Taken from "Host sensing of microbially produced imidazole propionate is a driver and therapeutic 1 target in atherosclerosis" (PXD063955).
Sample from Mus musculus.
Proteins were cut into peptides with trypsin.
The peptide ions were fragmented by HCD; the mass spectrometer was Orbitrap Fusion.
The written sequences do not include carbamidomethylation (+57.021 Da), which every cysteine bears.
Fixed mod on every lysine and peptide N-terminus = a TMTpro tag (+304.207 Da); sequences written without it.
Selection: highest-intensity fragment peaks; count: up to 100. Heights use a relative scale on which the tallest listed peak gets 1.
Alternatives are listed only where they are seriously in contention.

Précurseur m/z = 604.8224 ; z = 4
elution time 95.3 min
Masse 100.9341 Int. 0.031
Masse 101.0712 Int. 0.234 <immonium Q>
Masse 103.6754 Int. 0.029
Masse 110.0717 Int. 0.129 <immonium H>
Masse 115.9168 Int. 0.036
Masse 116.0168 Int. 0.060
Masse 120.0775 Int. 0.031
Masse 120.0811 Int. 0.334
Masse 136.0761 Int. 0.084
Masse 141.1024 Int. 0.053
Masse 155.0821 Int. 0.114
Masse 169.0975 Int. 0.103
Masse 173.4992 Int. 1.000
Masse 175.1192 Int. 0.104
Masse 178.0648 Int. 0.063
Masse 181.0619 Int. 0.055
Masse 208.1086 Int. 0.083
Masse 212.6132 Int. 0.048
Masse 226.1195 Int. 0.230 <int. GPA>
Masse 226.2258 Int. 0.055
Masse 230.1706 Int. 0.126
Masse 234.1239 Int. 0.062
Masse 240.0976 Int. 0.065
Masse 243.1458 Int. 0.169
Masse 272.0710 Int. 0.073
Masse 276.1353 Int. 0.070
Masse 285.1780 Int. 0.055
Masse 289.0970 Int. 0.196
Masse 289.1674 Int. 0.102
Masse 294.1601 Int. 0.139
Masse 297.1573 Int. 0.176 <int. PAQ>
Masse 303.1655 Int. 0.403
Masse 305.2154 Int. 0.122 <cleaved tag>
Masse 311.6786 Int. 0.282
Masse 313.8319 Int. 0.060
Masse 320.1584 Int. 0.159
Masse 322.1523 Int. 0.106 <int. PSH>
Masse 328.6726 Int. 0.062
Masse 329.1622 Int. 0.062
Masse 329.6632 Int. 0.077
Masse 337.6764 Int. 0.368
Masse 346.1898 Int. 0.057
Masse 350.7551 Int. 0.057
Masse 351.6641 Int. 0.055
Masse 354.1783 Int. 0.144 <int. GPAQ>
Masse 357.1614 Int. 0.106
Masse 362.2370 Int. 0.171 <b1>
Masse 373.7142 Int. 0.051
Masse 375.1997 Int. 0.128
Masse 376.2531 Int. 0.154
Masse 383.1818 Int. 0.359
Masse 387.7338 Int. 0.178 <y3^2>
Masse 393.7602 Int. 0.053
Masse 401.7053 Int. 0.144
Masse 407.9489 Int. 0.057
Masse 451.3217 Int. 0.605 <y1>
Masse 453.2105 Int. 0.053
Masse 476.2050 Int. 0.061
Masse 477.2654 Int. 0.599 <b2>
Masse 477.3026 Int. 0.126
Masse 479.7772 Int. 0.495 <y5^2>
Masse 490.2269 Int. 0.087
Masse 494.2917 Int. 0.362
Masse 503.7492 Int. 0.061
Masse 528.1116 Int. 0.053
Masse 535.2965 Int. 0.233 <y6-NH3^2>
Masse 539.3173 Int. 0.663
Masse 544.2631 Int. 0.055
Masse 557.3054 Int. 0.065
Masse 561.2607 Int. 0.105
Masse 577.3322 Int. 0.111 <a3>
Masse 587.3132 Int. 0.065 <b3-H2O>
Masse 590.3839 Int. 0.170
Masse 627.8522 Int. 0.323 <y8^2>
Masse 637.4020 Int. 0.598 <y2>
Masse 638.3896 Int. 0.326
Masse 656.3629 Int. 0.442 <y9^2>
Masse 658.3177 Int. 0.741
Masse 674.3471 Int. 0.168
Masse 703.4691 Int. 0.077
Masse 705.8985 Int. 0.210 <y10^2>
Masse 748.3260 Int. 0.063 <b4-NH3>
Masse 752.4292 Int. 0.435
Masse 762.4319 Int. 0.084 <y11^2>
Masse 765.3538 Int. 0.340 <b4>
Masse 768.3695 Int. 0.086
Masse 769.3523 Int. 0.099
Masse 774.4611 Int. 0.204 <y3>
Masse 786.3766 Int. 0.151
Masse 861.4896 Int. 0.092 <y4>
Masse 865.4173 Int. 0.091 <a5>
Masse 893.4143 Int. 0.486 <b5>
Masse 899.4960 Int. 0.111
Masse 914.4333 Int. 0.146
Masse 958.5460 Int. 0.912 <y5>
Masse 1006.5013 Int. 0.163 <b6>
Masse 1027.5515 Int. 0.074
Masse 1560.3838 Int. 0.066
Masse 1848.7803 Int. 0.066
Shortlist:
1. GDQCQLVGPAQPSHWK [99%]
Formula: C94[13C]14H168N26[15N]4O30S; Precursor error: -0.4 ppm; Share of listed intensity explained: 42%; Protein: Plectin (Plec, Q9QXS1); Taxon: Mus musculus; Observed mass: 2415.260 Da; Stretches of unproven order: Q3-C4, P9-Q11